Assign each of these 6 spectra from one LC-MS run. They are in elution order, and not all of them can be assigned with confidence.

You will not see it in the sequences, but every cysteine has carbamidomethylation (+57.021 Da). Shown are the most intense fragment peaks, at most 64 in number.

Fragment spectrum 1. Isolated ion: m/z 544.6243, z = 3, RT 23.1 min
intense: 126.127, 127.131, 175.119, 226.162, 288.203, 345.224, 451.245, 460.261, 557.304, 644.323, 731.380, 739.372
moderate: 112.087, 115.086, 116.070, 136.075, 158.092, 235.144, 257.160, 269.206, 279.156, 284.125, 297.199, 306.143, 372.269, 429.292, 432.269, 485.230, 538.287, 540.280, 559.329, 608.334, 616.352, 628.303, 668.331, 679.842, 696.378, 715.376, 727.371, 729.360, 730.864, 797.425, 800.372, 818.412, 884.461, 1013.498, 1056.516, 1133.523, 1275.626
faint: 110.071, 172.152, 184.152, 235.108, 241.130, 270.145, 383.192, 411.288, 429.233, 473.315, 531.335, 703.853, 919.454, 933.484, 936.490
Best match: PKAYVGDSTRPDAVR (prob. 0.99)
PTMs: none
Calculated monoisotopic mass: 1630.8427 Da
Termini: one end was not made by the enzyme
Annotation:
b12++: 644.323
y1: 175.119
y5: 557.304
b7: 731.380
y8++: 451.245
y3: 345.224
b4: 460.261
y10-NH3: 1056.516
Imm-Y: 136.075
b13++: 679.842
b6: 616.352
b5: 559.329
y1-NH3: 158.092
y8-NH3: 884.461
y12++: 668.331
b8: 818.412
Imm-R-NH3: 112.087
y6-NH3: 696.378
b10++: 538.287
y2-NH3: 257.160
internal PDA: 284.125
y7-NH3: 797.425
y5++: 279.156
y5-NH3: 540.280
b14++: 729.360
y13++: 703.853
internal PDAV: 383.192
y5-H2O++: 270.145
internal AY: 235.108
b9: 919.454

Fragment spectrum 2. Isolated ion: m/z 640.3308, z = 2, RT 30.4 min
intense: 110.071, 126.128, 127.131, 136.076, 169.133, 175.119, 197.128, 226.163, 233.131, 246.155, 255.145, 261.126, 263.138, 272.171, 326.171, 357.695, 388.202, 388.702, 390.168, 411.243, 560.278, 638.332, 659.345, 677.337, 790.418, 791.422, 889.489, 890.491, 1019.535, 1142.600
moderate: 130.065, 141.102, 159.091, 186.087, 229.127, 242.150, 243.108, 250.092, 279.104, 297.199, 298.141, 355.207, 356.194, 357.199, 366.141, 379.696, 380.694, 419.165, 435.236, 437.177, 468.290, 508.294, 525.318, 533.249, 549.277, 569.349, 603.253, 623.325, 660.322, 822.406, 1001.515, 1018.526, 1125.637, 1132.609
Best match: M(+15.99)LEVIQNYPR selected as M+1 (prob. 0.99)
PTMs: oxidation on M1
Calculated monoisotopic mass: 1277.6438 Da
Annotation:
a2: 233.131
y8 13C: 1019.535
y7 13C: 890.491
y6 13C: 791.422
b2: 261.126
y2-NH3: 255.145
Imm-Y: 136.076
b3: 390.168
y1: 175.119
y2: 272.171
y5: 677.337
y6: 790.418
b3-CH4SO: 326.171
b2-CH4SO: 197.128
y7: 889.489
y8: 1018.526
y4: 549.277
y3: 435.236
internal IQN: 356.194

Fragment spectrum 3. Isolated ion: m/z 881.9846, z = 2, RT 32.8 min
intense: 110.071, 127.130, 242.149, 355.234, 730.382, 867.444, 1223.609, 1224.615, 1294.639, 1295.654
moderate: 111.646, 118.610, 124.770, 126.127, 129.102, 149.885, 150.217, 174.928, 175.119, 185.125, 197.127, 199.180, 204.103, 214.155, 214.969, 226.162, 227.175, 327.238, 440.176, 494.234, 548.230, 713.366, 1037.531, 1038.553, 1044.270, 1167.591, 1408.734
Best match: AGILLAGEGLHPSSNAVR selected as M+1 (prob. 0.90)
PTMs: none
Calculated monoisotopic mass: 1760.9533 Da
Annotation:
b3: 242.149
y7: 730.382
y12 13C: 1224.615
y13: 1294.639
y12: 1223.609
b4: 355.234
Imm-H: 110.071
y8: 867.444
a4: 327.238
y1: 175.119
a3: 214.155
internal IL: 227.175
internal IL-CO: 199.180

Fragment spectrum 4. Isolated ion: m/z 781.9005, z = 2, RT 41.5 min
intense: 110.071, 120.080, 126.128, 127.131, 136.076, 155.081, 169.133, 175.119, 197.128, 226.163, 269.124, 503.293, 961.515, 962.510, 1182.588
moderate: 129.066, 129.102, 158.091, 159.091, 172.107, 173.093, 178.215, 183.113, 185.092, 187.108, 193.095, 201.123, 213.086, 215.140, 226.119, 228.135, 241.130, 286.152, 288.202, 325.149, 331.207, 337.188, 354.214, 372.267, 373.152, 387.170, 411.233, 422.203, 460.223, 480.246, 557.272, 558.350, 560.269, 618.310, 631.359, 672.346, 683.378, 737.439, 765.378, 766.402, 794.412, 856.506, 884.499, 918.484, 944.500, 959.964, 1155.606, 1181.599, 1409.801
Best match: PGNLGYPVFDTAVGR (prob. 0.99)
PTMs: none
Calculated monoisotopic mass: 1561.7889 Da
Annotation:
b3: 269.124
b2: 155.081
y5: 503.293
y9: 961.515
Imm-Y: 136.076
y1: 175.119
Imm-F: 120.080
y7: 765.378
internal AVG: 228.135
y9-NH3: 944.500
y1-NH3: 158.091
a3: 241.130
b5-NH3: 422.203
internal PVFDT: 560.269
y11: 1181.599
y3: 331.207
y6: 618.310

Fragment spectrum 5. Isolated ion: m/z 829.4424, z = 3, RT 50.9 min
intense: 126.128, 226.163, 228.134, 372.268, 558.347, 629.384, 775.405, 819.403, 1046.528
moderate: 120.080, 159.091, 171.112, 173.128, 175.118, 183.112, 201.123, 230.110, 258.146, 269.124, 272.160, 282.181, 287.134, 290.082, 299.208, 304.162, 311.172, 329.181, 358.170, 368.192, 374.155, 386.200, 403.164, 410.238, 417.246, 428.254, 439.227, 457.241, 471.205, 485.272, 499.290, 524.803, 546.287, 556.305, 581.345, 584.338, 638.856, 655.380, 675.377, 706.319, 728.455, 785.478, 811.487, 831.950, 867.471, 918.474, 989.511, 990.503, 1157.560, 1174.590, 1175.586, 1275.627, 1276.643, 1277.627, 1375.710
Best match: AGVVTGVAVAAGSAVTQGAVLCELRE selected as M+1 (prob. 0.90) / AGVTVGVAVAAGSAVTQGAVLCELRE selected as M+1 (prob. 0.05)
The order of two neighbouring residues is in doubt.
PTMs: only the fixed ones
Calculated monoisotopic mass: 2484.3006 Da
Annotation for the leading candidate:
y9: 1046.528
b3: 228.134
y6: 819.403
y5: 706.319
y3: 417.246
y7: 918.474
y2-NH3: 287.134
y11: 1275.627
b5: 428.254
y2: 304.162
internal VTQ-H2O: 311.172
internal VTQ: 329.181
b6: 485.272
y10 13C: 1175.586
b8: 655.380
internal LCE: 403.164
internal AVT: 272.160
y10: 1174.590
y8: 989.511
internal VTG: 258.146
y10-NH3: 1157.560
b7: 584.338
internal TQGA: 358.170
b5-H2O: 410.238
y4: 546.287

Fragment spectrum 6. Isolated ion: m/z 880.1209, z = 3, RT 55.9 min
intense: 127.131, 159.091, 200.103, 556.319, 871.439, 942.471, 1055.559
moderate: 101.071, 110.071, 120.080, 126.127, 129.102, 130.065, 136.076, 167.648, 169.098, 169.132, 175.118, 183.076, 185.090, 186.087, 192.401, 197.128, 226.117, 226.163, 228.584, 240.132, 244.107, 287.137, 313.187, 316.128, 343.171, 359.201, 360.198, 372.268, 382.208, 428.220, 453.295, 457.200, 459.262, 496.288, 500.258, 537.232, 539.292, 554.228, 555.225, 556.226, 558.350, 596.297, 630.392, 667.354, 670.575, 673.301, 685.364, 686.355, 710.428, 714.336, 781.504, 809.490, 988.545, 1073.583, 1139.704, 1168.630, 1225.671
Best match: AQLN(+0.98)AAAGSIQGSGWGILAWEPVGQR (prob. 0.45) / AQLNAAAGSIQGSGWGILAWEPVGQR selected as M+1 (prob. 0.40)
The 1 Da shift has two readings: isotope or deamidation.
Annotation for the leading candidate:
y5: 556.319
y7: 871.439
y8: 942.471
Imm-W: 159.091
y9: 1055.559
b2: 200.103
y6: 685.364
y1: 175.118
y5-NH3: 539.292
y11: 1225.671
b2-NH3: 183.076
internal PV-CO: 169.132
internal PV: 197.128
y3-NH3: 343.171
internal PVGQ: 382.208
y4: 459.262
y3: 360.198
y10: 1168.630
y6-H2O: 667.354
internal AAGS: 287.137
internal WE: 316.128
internal QG: 186.087
Imm-Q: 101.071
b3: 313.187
internal GW: 244.107
b4: 428.220

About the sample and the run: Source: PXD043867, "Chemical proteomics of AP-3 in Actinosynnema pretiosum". This sample is of Actinosynnema pretiosum origin. The study asks which proteins of the ansamitocin P-3 (AP-3) producer Actinosynnema pretiosum bind its own product. Cell lysates were photo-crosslinked with an AP-3-derived diazirine-alkyne probe (QG-YNE) or a control probe lacking AP-3 (dead-YNE), enriched on streptavidin, and compared by TMT 2-plex in three assays with different UV exposure times. Sample details: strain: ATCC 31280; material: mycelium cell lysate; genotype: wild type; extract: photoaffinity probe pull-down, streptavidin enrichment; tmt mix: dead-YNE control probe (126) and QG-YNE AP-3 probe (127). The digest was prepared with trypsin. Which instrument and fragmentation? Orbitrap Fusion Lumos and HCD.